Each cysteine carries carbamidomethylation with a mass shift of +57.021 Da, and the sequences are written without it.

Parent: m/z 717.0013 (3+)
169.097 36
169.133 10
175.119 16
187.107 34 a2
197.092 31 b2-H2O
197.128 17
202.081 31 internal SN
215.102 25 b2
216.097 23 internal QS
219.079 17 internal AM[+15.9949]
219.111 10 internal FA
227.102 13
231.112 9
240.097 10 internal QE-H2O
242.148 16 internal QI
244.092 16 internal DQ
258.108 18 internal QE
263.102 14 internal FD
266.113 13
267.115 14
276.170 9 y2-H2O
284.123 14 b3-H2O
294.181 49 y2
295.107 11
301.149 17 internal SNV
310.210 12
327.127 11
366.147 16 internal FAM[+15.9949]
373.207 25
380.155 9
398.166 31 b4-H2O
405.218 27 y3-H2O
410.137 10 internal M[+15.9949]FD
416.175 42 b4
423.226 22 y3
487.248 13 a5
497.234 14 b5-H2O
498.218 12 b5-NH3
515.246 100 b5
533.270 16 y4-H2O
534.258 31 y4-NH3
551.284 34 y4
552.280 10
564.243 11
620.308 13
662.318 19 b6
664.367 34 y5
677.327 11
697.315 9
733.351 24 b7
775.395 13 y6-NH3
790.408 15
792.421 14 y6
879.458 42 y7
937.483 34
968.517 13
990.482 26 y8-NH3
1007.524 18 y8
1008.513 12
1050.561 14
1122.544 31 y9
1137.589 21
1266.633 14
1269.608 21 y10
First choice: [+42.0106]-ATSNVFAM[+15.9949]FDQSQIQEFK (confidence 0.90)
Formula: C95H141N23O32S | Monoisotopic mass: 2147.9834 Da | Mass error: -0.6 ppm | Intensity explained: 72% | Bonds covered: 14 of 17 | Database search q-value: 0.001 | Precursor neutral mass: 2147.982 Da

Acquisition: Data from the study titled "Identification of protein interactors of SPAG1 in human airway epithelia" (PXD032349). Origin (species): Homo sapiens. The digesting enzyme was trypsin. These are HCD spectra acquired on Q Exactive HF.